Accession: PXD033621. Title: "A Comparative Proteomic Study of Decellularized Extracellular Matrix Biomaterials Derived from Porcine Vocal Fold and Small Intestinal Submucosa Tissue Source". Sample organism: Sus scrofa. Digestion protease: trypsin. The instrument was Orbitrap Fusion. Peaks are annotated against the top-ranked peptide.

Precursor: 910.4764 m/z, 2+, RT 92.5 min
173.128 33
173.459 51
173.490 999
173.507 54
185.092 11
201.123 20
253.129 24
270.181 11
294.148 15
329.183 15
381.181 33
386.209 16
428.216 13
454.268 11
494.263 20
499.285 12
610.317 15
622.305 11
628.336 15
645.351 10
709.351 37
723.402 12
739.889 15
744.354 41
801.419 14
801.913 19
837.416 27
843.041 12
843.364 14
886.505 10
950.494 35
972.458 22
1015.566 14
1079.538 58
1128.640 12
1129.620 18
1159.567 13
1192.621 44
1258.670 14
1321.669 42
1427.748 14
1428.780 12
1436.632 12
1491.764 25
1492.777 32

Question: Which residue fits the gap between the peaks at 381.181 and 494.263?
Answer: The spacing of 113.082 matches leucine or isoleucine (L/I), whose residue mass is 113.084.

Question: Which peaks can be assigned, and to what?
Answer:
* 294.148 = y2 +M[+15.9949]K
* 381.181 = y3 +S
* 494.263 = y4 +L
* 709.351 = y6 +SQ
* 837.416 = y7 +Q
* 950.494 = y8 +L
* 1079.538 = y9 +E
* 1192.621 = y10 +I
* 1321.669 = y11 +E
* 1491.764 = y13 +GL
* 201.123 = b2 +TV
* 329.183 = b3 +Q
* 386.209 = b4 +G
* 499.285 = b5 +L
* 628.336 = b6 +E
* 886.505 = y8-CH4SO
* 801.419 = y14-H2O++
* 801.913 = y14-NH3++
* 610.317 = b6-H2O
* 723.402 = b7-H2O
* 173.128 = a2
* 428.216 = int QGLE
* 1492.777 = y13 isotope

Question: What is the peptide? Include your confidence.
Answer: TVQGLEIELQSQLSM[+15.9949]K
Certainty: 0.99
Also possible: none in contention

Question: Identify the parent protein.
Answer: Keratin 15 (KRT15, A0A8D1RBU8), residues 432 to 447.